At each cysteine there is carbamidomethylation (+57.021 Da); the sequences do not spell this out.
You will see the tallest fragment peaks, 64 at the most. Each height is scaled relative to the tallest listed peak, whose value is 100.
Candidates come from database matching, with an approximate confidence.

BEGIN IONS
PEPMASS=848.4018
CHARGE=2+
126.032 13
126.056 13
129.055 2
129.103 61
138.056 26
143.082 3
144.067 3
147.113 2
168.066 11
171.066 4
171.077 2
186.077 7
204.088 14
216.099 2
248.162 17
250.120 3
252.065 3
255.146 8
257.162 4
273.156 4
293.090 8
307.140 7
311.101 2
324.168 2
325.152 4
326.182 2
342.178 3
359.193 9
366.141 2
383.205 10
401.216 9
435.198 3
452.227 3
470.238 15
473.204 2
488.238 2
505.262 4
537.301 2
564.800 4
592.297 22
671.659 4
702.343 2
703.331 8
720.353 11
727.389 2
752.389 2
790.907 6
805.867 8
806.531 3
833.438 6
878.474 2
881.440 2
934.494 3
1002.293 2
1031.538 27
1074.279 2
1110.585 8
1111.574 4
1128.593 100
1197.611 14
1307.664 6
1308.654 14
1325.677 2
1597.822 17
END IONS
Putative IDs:
* GSKQS[Phospho]PPTIQSQETK - 99%
Elemental formula: C67H115N20O29P | Calculated monoisotopic mass: 1694.7876 Da | Mass error: +0.8 ppm | Share of listed intensity explained: 64% | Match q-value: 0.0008 | Precursor neutral mass: 1694.789 Da | Residues the ladder does not order: G1-K3, Q12-E13
Assignments: y1-H2O = 129.103 | y1 = 147.113 | QS internal = 216.099 | y2 = 248.162 | b3-H2O = 255.146 | KQ internal = 257.162 | b3 = 273.156 | y3-H2O = 359.193 | b4-H2O = 383.205 | b4 = 401.216 | b5-H3PO4 = 470.238 | QSQE internal = 473.204 | y4-NH3 = 488.238 | y4 = 505.262 | PPTIQ internal = 537.301 | y10^2 = 564.800 | y5 = 592.297 | y6-H2O = 702.343 | y6-NH3 = 703.331 | y6 = 720.353 | y13-H3PO4^2 = 727.389 | y7 = 833.438 | b9-H3PO4 = 878.474 | y8 = 934.494 | y9 = 1031.538 | y10-H2O = 1110.585 | y10-NH3 = 1111.574 | y10 = 1128.593 | y11-H3PO4 = 1197.611 | y12-H3PO4 = 1325.677

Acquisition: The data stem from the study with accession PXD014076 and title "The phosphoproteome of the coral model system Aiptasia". The specimen is from Exaiptasia diaphana. Conditions of this sample: material: whole anemones; extract: TiO2 phosphopeptide enrichment after high pH fractionation. Protease used: trypsin. These are deconvoluted peaks, so an ion of higher charge, the precursor included, can appear at its 1+ m/z.